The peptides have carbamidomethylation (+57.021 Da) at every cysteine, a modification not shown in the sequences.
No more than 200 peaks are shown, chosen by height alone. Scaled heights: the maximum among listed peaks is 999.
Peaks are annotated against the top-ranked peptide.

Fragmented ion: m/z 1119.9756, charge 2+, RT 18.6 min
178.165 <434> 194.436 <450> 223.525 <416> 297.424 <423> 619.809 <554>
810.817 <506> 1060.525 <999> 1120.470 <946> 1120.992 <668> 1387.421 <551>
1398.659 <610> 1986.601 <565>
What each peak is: 1060.525 [y9]
Leading candidate: ETSSGEDQESEPKTESENQK
Assignment confidence: toss-up
Not ruled out: none
Neutral mass: 2237.937 Da

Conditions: The sample originates from Homo sapiens. Conditions of this sample: material: retinal pigment epithelium, organelle-enriched fraction; clinical group: early AMD (Minnesota Grading System stage 2). Proteolysis was carried out with trypsin. The mass spectrometer used for acquisition was Orbitrap Fusion Lumos.